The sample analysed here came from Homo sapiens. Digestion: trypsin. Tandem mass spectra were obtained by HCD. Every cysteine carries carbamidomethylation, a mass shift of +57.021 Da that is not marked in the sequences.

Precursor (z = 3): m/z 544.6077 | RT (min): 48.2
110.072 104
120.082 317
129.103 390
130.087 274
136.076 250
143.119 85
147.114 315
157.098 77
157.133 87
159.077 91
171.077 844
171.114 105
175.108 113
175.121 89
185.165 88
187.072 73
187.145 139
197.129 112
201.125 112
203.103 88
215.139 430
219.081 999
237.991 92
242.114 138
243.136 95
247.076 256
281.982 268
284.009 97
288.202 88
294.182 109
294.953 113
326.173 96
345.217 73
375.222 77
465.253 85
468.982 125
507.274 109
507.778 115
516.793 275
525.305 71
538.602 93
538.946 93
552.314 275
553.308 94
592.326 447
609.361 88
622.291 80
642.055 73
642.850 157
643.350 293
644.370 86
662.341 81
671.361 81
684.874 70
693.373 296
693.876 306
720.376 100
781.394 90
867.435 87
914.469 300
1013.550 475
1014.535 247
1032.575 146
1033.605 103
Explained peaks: 147.11 is y1 | 294.18 is y2 | 914.47 is y7 | 507.27 is y8++ | 592.33 is y10++ | 642.85 is y11++ | 693.37 is y12++ | 247.08 is b2 | 129.10 is y1-H2O | 130.09 is y1-NH3 | 219.08 is a2 | 538.60 is precursor-H2O+++ | 120.08 is Imm-F | 507.78 is y8++ 13C | 693.88 is y12++ 13C
Candidates, best first:
- DMTTGIVEN[Deamidated]KFTFK: high
Mods: deamidation on N9
Chemical formula: C73H114N16O24S
Calculated monoisotopic mass: 1630.7913 Da
Precursor error: +6.1 ppm
Protein match: Guanine nucleotide-binding protein G(z) subunit alpha (GNAZ, P19086)
Residues: 180-193
Neutral mass: 1630.801 Da